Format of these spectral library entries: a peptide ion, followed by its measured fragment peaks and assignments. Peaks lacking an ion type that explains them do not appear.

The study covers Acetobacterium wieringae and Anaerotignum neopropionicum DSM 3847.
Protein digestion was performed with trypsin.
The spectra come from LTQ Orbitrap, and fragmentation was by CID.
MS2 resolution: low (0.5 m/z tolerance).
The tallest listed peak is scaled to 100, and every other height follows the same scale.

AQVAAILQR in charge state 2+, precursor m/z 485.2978
770.46;100 "y7"
671.52;87 "y6"
199.97;31 "b2"
600.39;31 "y5"
529.31;30 "y4"
416.37;26 "y3"
299.09;21 "b3"
303.19;20 "y2"
667.42;13 "b7"
554.33;13 "b6"
441.18;12 "b5"
183.08;12 "b2-NH3"
370.24;8 "b4"
175.08;5 "y1"
537.38;3 "b6-NH3"
342.17;3 "a4"
424.30;3 "b5-NH3"
353.17;2 "b4-NH3"
282.17;2 "b3-NH3"
Conf.: secure